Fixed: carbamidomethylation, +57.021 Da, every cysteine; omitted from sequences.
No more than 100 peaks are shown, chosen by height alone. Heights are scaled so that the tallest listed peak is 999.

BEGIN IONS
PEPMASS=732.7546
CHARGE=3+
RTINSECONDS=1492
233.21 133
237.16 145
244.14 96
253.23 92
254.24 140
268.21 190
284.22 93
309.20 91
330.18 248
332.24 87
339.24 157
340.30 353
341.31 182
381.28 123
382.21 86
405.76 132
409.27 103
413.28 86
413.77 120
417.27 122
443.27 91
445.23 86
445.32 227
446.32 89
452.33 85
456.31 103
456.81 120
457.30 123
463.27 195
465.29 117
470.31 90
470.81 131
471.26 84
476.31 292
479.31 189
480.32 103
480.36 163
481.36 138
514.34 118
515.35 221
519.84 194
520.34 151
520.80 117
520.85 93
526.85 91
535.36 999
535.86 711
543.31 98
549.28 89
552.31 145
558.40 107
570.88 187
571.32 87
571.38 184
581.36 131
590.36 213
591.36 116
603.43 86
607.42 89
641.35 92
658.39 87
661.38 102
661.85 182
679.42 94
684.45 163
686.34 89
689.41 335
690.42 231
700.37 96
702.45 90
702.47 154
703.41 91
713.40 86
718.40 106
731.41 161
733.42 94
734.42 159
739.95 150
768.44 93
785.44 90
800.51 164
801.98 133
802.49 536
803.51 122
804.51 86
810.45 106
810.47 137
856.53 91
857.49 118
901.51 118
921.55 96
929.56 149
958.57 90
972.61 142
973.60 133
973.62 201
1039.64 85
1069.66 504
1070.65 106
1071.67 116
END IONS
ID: IILFASGPGTVAPGLIVNSELK (99%)
Bonds covered: 12 of 21; Protein: Protein transport protein SEC23 (SEC23, P15303)
Marked peaks:
340.30 → b3
476.31 → y4
535.36 → y10++
558.40 → b5
570.88 → y11++
590.36 → y5
641.35 → b14++
684.45 → b7-H2O
689.41 → y6
702.47 → b7
703.41 → b7 13C
785.44 → y7-NH3
802.49 → y7
803.51 → y7 13C
856.53 → b9
972.61 → y9
1069.66 → y10
1070.65 → y10 13C

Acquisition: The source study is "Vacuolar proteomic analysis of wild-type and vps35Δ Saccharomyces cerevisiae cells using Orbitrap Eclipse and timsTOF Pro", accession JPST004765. The sample originates from Saccharomyces cerevisiae. Experimental condition: strain: BY4741; material: isolated vacuoles; genotype: vps35 deletion; time: stationary phase. Protease for the digest: trypsin. Fragment masses are of low resolution, good to about 0.5 m/z.